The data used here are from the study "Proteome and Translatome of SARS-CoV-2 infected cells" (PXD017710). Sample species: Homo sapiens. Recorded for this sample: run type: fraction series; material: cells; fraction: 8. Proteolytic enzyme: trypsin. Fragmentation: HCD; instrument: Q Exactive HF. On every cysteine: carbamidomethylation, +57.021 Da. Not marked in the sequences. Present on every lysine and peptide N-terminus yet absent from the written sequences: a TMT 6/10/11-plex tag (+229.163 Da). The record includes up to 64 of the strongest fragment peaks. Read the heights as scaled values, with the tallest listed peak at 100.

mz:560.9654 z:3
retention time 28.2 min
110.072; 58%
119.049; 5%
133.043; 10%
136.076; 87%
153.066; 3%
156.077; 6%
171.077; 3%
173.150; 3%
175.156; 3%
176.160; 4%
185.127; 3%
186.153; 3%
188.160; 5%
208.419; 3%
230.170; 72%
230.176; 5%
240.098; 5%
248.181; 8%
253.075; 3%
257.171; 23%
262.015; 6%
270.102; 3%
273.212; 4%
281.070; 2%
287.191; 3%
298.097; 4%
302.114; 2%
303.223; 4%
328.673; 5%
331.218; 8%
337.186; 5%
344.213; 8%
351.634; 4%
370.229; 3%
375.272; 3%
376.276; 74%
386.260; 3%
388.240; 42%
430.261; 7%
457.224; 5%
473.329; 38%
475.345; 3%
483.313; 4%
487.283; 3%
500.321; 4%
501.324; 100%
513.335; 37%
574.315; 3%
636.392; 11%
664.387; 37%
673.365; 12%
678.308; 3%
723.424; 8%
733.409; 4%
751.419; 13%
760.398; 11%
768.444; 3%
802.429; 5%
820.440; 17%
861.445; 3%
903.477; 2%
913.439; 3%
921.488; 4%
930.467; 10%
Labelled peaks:
376.276 → y1 +K
513.335 → y2 +H
257.171 → y2^2+
673.365 → y3 +C
337.186 → y3^2+
760.398 → y4 +S
861.445 → y5 +T
930.467 → y6 +S[Dehydrated]
331.218 → b1 +T
388.240 → b2 +G
501.324 → b3 +I
664.387 → b4 +Y
751.419 → b5 +S
820.440 → b6 +S[Dehydrated]
921.488 → b7 +T
328.673 → y3-NH3^2+
913.439 → y6-NH3
457.224 → y6-NH3^2+
370.229 → b2-H2O
483.313 → b3-H2O
733.409 → b5-H2O
802.429 → b6-H2O
903.477 → b7-H2O
303.223 → a1
473.329 → a3
636.392 → a4
723.424 → a5
153.066 → int. S[Dehydrated]T-H2O
171.077 → int. S[Dehydrated]T
270.102 → int. CH-CO
298.097 → int. CH
110.072 → imm. H
133.043 → imm. C(cam)
136.076 → imm. Y
230.170 → tag ion
Top candidate: TGIYSS[Dehydrated]TSCHK [0.90]
Mods: dehydration on S6
Theoretical neutral mass: 1679.8707 Da
Precursor error: +2.2 ppm
Intensity explained: 86%
Protein match: Pro-cathepsin H (CTSH, P09668)
Position in protein: 264-274
Measured neutral mass: 1679.874 Da
Residues the ladder does not order: none